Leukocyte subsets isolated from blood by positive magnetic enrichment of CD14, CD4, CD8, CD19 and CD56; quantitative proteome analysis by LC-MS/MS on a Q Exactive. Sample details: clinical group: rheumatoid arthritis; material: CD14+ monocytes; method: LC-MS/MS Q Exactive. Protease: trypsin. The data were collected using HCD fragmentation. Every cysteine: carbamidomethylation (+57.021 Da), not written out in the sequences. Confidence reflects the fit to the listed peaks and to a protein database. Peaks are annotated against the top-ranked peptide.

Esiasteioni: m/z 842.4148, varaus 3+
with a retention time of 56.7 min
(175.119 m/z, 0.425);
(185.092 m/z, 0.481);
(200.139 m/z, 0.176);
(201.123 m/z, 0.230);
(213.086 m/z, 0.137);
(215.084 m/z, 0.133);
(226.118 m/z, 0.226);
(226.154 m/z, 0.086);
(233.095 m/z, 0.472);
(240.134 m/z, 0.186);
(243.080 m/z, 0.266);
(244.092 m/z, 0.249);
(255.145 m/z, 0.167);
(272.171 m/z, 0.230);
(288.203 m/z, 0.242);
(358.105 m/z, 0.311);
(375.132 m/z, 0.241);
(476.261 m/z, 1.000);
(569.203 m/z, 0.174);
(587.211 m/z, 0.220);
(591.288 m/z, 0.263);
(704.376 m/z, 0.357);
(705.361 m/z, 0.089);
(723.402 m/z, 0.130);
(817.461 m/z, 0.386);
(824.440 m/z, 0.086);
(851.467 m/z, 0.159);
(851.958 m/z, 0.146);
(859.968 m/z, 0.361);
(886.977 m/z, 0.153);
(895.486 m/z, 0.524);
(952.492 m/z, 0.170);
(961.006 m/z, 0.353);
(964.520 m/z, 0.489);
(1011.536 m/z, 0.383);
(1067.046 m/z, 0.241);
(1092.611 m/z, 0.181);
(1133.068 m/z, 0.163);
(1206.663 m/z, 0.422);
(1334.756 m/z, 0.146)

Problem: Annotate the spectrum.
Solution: 175.119 y1, 272.171 y2, 476.261 y4, 591.288 y5, 704.376 y6, 817.461 y7, 964.520 y8, 1092.611 y9, 1206.663 y10, 1334.756 y11, 824.440 y14^2+, 859.968 y15^2+, 895.486 y16^2+, 961.006 y17^2+, 1011.536 y18^2+, 1133.068 y20^2+, 255.145 y2-17, 723.402 y12-17^2+, 886.977 y16-17^2+, 952.492 y17-17^2+, 1067.046 y19-17^2+, 243.080 b2-18, 358.105 b3-18, 587.211 b5-18, 233.095 a2, 244.092 DQ internal, 375.132 MDQ internal

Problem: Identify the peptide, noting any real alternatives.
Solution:
* EMDQTMAANAQKNKFLIDGFPR (prob. 99%)

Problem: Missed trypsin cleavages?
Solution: Cleavage did not occur after K12 and K14; the total is 2.